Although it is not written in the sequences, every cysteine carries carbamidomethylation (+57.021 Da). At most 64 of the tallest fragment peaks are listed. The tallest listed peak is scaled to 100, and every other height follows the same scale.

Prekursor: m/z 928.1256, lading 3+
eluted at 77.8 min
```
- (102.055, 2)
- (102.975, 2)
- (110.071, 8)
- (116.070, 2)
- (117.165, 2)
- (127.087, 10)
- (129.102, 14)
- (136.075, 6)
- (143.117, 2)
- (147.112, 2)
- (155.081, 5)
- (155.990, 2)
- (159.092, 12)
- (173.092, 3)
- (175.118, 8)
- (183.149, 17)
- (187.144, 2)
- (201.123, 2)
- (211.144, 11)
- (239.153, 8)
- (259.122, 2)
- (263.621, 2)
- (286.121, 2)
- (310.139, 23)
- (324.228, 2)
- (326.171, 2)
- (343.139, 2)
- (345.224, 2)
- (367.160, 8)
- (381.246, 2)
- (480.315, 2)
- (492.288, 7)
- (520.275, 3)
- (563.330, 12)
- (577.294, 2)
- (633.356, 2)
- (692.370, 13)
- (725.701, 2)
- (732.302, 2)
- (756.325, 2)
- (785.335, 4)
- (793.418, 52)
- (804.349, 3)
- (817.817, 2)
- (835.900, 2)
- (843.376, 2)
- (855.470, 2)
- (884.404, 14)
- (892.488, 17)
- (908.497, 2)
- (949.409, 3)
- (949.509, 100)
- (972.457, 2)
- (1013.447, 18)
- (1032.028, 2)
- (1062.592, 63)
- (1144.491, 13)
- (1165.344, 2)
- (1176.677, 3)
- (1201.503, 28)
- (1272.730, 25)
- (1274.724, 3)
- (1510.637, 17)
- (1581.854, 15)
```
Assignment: SSWWTHVEMGPPDPILGVTEAFK[+42.0106]R 99%
Mods: acetylation on K23
Elemental formula: C128H188N32O36S
Matched intensity: 87%
From protein: Aspartate aminotransferase, mitochondrial (Got2, P05202)
Taxon: Mus musculus
Neutral mass: 2781.355 Da
Termini: one end was not made by the enzyme
Order not fixed by the main ion series: S1-H6, P11-D13
Annotation: y1 +R = 175.118; y2 +K[+42.0106] = 345.224; y3 +F = 492.288; y4 +A = 563.330; y5 +E = 692.370; y6 +T = 793.418; y7 +V = 892.488; y8 +G = 949.509; y9 +L = 1062.592; y11 +PI = 1272.730; y14 +PPD = 1581.854; b6 = 785.335; b7 +V = 884.404; b8 +E = 1013.447; b9 +M = 1144.491; b10 +G = 1201.503; b13 +PPD = 1510.637; b14^2 +P = 804.349; b3-H2O = 343.139; int(GP-CO) = 127.087; int(GP) = 155.081; int(PI-CO) = 183.149; int(VT) = 201.123; int(PI) = 211.144; int(MGP) = 286.121; int(PPD) = 310.139; int(PIL) = 324.228; int(DPI) = 326.171; int(GPPD) = 367.160; int(PILG) = 381.246; int(PILGV) = 480.315; int(PPDPI) = 520.275; int(PPDPIL) = 633.356; imm E = 102.055; imm H = 110.071; imm K(ac) = 143.117; imm W = 159.092

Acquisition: Derived from Mus musculus. Recorded for this sample: genotype: PABPN1 knockdown (shRNA); extract: acetyl-lysine peptide enrichment. Proteolysis: trypsin. Run on Q Exactive.